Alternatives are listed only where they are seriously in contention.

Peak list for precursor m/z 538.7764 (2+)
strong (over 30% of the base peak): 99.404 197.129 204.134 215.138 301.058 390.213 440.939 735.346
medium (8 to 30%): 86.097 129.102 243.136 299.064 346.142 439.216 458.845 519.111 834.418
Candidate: ELVDMVWGK
ID confidence: secure
Calculated mass: 1075.5372 Da; Precursor error: +1.0 ppm; Cleavages seen: 4 of 8; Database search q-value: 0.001; Order taken from the database: E1-L2, D4-V6, G8-K9
Annotation: a2 (215.138) | y3 (390.213) | y6 (735.346) | y2 (204.134) | immonium L/I (86.097) | y1-18 (129.102) | b2 (243.136) | b4-18 (439.216) | y7 (834.418) | int(VDM) (346.142)

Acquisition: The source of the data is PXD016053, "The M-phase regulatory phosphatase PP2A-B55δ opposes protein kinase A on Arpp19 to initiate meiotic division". Sample organism: Xenopus laevis. Digestion: trypsin. Acquired on Q Exactive Plus.